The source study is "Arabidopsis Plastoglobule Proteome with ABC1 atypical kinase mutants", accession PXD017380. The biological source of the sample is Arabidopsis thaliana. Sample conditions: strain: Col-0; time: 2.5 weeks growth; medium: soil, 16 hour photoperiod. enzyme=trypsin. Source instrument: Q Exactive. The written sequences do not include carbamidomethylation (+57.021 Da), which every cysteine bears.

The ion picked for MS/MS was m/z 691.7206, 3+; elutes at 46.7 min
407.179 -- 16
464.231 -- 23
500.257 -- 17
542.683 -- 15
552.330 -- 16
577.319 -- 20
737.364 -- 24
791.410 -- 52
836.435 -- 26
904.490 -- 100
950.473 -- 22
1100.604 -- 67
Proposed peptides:
#1 VILQDFTGVPVLVDLASMR 90%
Chemical formula: C94H157N23O27S | Error: +2.9 ppm | Explained intensity: 66% | Bonds covered: 5 of 18 | Measured neutral mass: 2072.140 Da | Order not shown by the fragments: V1-V9, P10-V11, V13-D14, A16-R19
Fragment annotation: y8 at 904.490; y10 at 1100.604; y7 at 791.410; y4 at 464.231; y5 at 577.319